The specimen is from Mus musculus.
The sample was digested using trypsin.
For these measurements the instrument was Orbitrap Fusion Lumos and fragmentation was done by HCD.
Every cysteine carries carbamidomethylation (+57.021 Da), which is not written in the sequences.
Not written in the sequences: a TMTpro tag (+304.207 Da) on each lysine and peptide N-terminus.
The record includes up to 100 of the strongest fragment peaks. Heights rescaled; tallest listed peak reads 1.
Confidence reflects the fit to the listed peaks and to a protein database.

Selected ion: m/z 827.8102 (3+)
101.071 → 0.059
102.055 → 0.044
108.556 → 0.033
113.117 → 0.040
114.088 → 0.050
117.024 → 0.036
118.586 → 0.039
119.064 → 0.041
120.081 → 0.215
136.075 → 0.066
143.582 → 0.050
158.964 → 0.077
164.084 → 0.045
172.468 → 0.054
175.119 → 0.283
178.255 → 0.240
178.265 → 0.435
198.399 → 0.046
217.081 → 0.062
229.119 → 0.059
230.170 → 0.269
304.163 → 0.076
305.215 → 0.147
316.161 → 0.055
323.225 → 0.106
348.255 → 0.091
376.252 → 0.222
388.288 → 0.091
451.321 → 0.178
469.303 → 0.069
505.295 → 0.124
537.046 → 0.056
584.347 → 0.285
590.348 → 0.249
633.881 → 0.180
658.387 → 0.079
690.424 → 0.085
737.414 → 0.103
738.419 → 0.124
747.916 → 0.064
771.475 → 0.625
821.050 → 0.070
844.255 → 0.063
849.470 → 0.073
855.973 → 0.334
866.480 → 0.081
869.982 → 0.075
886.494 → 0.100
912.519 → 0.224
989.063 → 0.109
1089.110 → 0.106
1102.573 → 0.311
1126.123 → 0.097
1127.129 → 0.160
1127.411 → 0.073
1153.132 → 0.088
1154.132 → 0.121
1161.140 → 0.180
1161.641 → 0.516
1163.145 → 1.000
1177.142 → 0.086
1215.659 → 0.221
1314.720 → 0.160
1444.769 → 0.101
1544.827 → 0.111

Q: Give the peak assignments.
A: y1 = 175.119 | y2 = 304.163 | y5 = 658.387 | y6 = 771.475 | y7 = 886.494 | y9 = 1102.573 | y10 = 1215.659 | y11 = 1314.720 | y13 = 1544.827 | y14^2+ = 989.063 | b1 = 376.252 | b2 = 505.295 | b3^2+ = 469.303 | b5^2+ = 584.347 | b6^2+ = 633.881 | b7^2+ = 690.424 | b10^2+ = 855.973 | b11^2+ = 912.519 | y2-H2O^2+ = 143.582 | a1 = 348.255 | Q immonium = 101.071 | E immonium = 102.055 | whole tag = 305.215

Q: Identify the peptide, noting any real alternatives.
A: AEKTEVLSEDLLQIER
Match confidence: 99%

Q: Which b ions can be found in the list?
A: b1, b2, b3, b5, b6, b7, b10 and b11.